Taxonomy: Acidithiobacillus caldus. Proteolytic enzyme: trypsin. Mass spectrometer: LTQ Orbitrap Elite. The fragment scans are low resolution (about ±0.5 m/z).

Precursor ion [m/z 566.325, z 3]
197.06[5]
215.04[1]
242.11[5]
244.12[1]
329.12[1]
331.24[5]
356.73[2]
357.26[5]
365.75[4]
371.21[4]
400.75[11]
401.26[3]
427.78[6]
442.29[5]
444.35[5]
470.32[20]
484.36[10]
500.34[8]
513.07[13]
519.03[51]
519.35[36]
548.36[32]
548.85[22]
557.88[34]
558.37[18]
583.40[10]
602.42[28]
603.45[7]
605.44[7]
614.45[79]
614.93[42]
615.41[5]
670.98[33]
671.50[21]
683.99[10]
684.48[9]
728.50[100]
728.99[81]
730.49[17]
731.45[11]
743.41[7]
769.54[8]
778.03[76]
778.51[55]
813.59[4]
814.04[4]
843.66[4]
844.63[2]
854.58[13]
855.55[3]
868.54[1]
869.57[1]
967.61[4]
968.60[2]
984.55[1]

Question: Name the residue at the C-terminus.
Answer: Lysine (K)

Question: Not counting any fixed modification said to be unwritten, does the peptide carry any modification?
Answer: No.

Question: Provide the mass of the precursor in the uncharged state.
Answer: The value is 1695.953 Da, the product of (m/z − 1.00728) and 3.

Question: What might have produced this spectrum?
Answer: {"AAVDILDRLQSALSPK": "99%"}

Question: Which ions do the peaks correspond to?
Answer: 728.50 [y13 2+] | 614.45 [y11 2+] | 778.03 [y14 2+] | 519.03 [y14 3+] | 557.88 [y10 2+] | 670.98 [y12 2+] | 548.36 [b10 2+] | 602.42 [y6] | 470.32 [b5] | 730.49 [y7] | 854.58 [b8] | 583.40 [b6] | 484.36 [b9 2+] | 683.99 [b13 2+] | 500.34 [y9 2+] | 603.45 [y6 iso1] | 605.44 [y11-H2O 2+] | 427.78 [b8 2+] | 331.24 [y3] | 242.11 [b3] | 357.26 [b4] | 444.35 [y4] | 813.59 [y15 2+] | 365.75 [y7 2+] | 967.61 [b9] | 843.66 [y8] | 855.55 [b8 iso1] | 844.63 [y8 iso1] | 968.60 [b9 iso1]

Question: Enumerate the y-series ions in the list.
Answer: y3, y4, y6, y7, y8, y9, y10, y11, y12, y13, y14 and y15.

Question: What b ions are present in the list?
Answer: b3, b4, b5, b6, b8, b9, b10 and b13.

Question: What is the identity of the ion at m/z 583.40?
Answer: m/z 583.40 is due to b6, that is, the first 6 residues (AAVDIL), charge 1+.

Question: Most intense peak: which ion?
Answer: For m/z 728.50, the assignment is y13 2+: the last 13 residues (DILDRLQSALSPK), charge 2+.